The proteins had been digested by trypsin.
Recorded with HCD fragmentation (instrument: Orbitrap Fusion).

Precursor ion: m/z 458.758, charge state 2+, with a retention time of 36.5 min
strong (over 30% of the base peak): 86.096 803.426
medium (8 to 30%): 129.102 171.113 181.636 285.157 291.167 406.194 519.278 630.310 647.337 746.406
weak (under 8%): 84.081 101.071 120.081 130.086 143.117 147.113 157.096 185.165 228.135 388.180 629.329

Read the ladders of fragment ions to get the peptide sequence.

The precursor at m/z 458.758 with charge 2+ has a neutral mass of 915.501 Da.

y series | from C-terminus | start H2O + H+ (19.018):
y1 147.113: +128.095 = K
y3 291.167: +144.054 = perhaps G + S (order unknown)
y4 406.194: +115.027 = D
y5 519.278: +113.084 = L/I
y6 647.337: +128.059 = Q
y7 746.406: +99.069 = V
y8 803.426: +57.020 = G
MH+ minus the last y ion: 113.08 = L/I

Result: LGVQLD{144.054}K, incomplete where a mass is shown. Leu and Ile weigh the same, so both are written L.

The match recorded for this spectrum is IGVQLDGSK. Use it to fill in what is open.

144.054 Da is GS, whose residues add up to 144.053.
Whole peptide: calculated 915.503 Da, measured 915.501.

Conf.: confident
Assigned peaks: y1 147.11, y3 291.17, y4 406.19, y5 519.28, y6 647.34, y7 746.41, y8 803.43, b2 171.11, y1-H2O 129.10, y1-NH3 130.09, y4-H2O 388.18, y6-H2O 629.33, y6-NH3 630.31, a2 143.12, GV internal 157.10, VQ internal 228.14, GVQ internal 285.16, imm(K-NH3) 84.08, imm(L/I) 86.10, imm(Q) 101.07